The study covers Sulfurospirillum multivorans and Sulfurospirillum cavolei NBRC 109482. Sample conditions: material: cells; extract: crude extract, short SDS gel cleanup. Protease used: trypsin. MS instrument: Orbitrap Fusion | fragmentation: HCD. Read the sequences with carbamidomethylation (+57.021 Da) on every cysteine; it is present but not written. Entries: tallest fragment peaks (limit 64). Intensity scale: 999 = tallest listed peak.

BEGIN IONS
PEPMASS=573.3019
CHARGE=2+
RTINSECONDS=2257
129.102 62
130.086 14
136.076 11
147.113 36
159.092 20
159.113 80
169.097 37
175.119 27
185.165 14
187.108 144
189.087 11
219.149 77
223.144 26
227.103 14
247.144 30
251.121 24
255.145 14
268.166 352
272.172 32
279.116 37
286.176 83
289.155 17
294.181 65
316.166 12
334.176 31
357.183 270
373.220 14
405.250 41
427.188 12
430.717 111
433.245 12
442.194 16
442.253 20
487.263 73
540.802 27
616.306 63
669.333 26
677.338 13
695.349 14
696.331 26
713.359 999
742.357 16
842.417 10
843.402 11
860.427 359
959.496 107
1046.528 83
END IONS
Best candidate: VSVFPENTPR 99%
Chemical formula: C51H80N14O16 | Protein match: 2-hydroxyglutaryl-CoA dehydratase (SMUL_2811, A0AA86AP16) | Location: 272-281 | Neutral mass: 1144.589 Da | Residues whose order the peaks leave open: none
Peak identities:
ion	m/z
y6	713.359
y7	860.427
b3-18	268.166
y6^2	357.183
b2	187.108
y7^2	430.717
y8	959.496
y9	1046.528
b3	286.176
a2	159.113
internal-VF-28	219.149
y4	487.263
y5	616.306
a4	405.250
b2-18	169.097
y2	272.172
internal-SVF	334.176
internal-VF	247.144
y1	175.119
y6-17	696.331
internal-PENT	442.194
internal-PE	227.103
y6-18	695.349
y2-17	255.145
y3	373.220
b4	433.245
internal-SVF-18	316.166
y7-17	843.402
y7-18	842.417